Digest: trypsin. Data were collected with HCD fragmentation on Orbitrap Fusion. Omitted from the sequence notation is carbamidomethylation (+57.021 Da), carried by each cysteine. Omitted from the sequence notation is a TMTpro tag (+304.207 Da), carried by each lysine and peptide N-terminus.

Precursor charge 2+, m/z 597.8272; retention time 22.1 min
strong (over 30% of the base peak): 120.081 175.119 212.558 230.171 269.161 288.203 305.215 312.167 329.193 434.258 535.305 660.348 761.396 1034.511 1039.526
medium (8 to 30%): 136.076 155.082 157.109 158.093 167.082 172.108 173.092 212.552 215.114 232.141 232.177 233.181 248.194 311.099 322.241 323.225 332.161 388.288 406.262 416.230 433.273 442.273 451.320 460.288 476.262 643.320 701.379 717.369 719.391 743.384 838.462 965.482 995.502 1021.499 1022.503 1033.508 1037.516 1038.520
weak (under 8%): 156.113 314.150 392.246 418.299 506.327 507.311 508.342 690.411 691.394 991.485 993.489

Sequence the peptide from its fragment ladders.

For precursor m/z 597.8272 and charge 2+: neutral mass 1193.640 Da.

Stepping through the y ions from the C-terminus, beginning from water plus a proton (19.018):
y1 175.119: +156.101 = R
y2 232.141: +57.022 = G
y3 329.193: +97.052 = P
y4 476.262: +147.069 = F
y6 660.348: +184.086 = maybe P + S; order not shown
y7 761.396: +101.048 = T
Last y ion to whole peptide (MH+): 433.25 = E with the terminal +304.21

The b ladder begins at 1.007 (a proton) and is read from the N-terminus:
b1 434.258: +433.251 = E with the terminal +304.21
b2 535.305: +101.047 = T
b4 719.391: +184.086 = maybe P + S; order not shown

What the steps support is ET(184.086 Da)FPGR; they leave the rest open.

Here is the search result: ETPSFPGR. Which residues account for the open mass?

Gap 184.086 -> PS (184.085)
Total: 1193.637 Da calculated, 1193.640 Da from the precursor.

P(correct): 99%
Peak identities: 120.081 = immonium F | 155.082 = PG internal | 157.109 = y(1)-18 | 158.093 = y(1)-17 | 175.119 = y(1) | 215.114 = y(2)-17 | 232.141 = y(2) | 305.215 = whole tag | 312.167 = y(3)-17 | 314.150 = PSF-18 internal | 329.193 = y(3) | 332.161 = PSF internal | 406.262 = a(1) | 434.258 = b(1) | 476.262 = y(4) | 507.311 = a(2) | 535.305 = b(2) | 643.320 = y(6)-17 | 660.348 = y(6) | 691.394 = a(4) | 701.379 = b(4)-18 | 719.391 = b(4) | 743.384 = y(7)-18 | 761.396 = y(7)